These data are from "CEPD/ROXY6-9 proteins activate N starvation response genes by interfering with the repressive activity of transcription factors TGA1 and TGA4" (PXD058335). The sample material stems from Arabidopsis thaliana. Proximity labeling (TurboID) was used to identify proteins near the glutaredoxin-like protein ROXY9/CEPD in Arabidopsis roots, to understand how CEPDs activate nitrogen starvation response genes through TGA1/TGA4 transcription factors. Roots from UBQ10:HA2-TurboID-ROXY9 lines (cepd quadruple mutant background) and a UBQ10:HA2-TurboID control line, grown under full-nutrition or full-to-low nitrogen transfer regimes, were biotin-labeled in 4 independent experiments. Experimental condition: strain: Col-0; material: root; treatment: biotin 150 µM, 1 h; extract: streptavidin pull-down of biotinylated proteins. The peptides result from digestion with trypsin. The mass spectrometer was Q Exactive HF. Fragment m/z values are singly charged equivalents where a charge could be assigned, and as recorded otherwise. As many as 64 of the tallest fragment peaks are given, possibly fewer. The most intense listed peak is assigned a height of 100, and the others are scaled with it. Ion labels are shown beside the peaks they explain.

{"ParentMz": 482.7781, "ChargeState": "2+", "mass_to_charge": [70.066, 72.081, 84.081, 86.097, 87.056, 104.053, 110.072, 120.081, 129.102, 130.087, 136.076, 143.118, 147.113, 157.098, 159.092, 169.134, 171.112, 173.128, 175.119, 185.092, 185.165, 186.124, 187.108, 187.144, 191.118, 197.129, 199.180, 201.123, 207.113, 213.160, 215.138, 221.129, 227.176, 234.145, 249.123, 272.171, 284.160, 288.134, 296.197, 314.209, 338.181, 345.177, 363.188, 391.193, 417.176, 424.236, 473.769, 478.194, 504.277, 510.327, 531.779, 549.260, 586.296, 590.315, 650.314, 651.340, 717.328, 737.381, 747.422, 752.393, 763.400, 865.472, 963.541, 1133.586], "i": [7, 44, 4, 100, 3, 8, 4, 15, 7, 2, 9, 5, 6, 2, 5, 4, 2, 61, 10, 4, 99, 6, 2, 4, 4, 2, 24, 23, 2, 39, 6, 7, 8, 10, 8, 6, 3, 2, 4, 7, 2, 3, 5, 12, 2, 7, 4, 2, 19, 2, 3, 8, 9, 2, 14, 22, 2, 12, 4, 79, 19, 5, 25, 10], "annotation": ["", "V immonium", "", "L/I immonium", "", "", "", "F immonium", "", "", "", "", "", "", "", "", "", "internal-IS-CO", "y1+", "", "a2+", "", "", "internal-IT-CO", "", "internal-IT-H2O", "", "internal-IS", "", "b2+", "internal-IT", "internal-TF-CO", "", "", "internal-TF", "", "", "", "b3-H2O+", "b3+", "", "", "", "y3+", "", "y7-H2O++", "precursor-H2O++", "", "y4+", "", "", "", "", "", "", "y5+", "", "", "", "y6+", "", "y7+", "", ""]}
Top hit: VITFISER
How sure: firm
Modifications: none | Formula: C44H73N11O13 | Monoisotopic mass: 963.5389 Da | Explained intensity: 69% | Bond coverage: 6 of 7 | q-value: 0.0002 | Order taken from the database: S6-E7